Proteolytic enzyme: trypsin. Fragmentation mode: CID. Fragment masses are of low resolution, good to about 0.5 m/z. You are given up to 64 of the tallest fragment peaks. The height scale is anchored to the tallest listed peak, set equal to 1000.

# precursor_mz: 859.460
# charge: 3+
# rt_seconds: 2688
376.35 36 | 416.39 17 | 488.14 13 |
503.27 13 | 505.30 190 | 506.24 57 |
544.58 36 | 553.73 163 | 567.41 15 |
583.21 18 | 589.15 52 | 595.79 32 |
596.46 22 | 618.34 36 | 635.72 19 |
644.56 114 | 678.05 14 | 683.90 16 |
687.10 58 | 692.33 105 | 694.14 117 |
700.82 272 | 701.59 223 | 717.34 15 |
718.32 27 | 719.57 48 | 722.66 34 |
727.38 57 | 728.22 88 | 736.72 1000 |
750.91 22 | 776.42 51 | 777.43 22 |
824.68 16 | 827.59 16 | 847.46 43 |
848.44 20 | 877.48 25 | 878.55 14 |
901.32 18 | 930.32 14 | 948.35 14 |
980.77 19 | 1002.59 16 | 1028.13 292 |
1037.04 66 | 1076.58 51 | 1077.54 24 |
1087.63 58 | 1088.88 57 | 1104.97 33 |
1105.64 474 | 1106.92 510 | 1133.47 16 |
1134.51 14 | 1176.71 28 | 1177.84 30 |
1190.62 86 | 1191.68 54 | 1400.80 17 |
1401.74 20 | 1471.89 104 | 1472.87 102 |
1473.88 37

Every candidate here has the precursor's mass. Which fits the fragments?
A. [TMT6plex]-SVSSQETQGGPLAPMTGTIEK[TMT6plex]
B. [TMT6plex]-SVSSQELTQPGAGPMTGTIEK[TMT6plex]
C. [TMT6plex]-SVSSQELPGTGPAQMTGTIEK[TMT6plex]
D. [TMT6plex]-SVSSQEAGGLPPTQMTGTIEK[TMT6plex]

Choice A ([TMT6plex]-SVSSQETQGGPLAPMTGTIEK[TMT6plex]).

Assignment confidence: 99%
Peak identities: 736.72 [b13++]; 1105.64 [y8]; 700.82 [b12++]; 505.30 [y2]; 553.73 [y8++]; 694.14 [y11++]; 644.56 [b11++]; 692.33 [b12-H2O++ or b12-NH3++]; 1471.89 [b13]; 1472.87 [b13 isotope]; 1190.62 [b10]; 1087.63 [y8-H2O]; 506.24 [y2 isotope]; 727.38 [b13-H2O++]; 1191.68 [b10 isotope]; 1076.58 [b8]; 719.57 [y4]; 847.46 [b6]; 618.34 [y3]; 376.35 [y1]; 722.66 [y12++]; 595.79 [b10++]; 1176.71 [y9]; 718.32 [b5]; 877.48 [y6]; 1077.54 [b8 isotope]; 750.91 [y13++]; 848.44 [b6 isotope]; 1400.80 [b12]; 878.55 [y6 isotope]